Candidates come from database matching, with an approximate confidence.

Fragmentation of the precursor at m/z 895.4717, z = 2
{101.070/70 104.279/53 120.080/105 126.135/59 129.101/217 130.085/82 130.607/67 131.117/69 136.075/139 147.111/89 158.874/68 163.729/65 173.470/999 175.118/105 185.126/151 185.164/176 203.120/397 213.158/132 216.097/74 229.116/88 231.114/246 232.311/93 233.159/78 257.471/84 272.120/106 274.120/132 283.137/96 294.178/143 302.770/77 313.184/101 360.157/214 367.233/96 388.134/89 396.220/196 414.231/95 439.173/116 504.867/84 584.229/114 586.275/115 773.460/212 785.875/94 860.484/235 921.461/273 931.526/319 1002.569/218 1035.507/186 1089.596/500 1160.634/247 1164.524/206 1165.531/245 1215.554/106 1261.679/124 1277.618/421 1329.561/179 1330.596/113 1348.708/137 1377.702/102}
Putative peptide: LAQTVIENPNSLSEFK - 0.99
Calculated monoisotopic mass: 1788.9258 Da
Mass error: +1.7 ppm
Intensity explained: 23%
Bond coverage: 8 of 15
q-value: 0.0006
From protein: Uncharacterized protein (ROHU_016248, A0A498NKK7)
Protein positions: 1875-1890
Taxon: Labeo rohita
Precursor neutral mass: 1788.929 Da
Peaks accounted for: 147.111 -> y1, 294.178 -> y2, 921.461 -> y8, 1035.507 -> y9, 1277.618 -> y11, 185.126 -> b2, 313.184 -> b3, 414.231 -> b4, 129.101 -> y1-H2O, 130.085 -> y1-NH3, 396.220 -> b4-H2O, 101.070 -> immonium Q, 120.080 -> immonium F
Probable co-eluting peptide: LVETSTASAASGPVVFVR (2+, m/z 895.98): 175.118 -> y1, 213.158 -> b2, 773.460 -> y7, 860.484 -> y8, 931.526 -> y9, 1002.569 -> y10, 1089.596 -> y11, 1160.634 -> y12, 1261.679 -> y13, 1348.708 -> y14

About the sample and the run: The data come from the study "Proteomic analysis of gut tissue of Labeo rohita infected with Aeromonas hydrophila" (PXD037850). The specimen is from Labeo rohita. Conditions of this sample: material: intestine tissue; treatment: vehicle (PBS injection); time: 48 hours post infection. Digestion: trypsin. The fragmentation method was HCD, and the measurements were made on Orbitrap Fusion.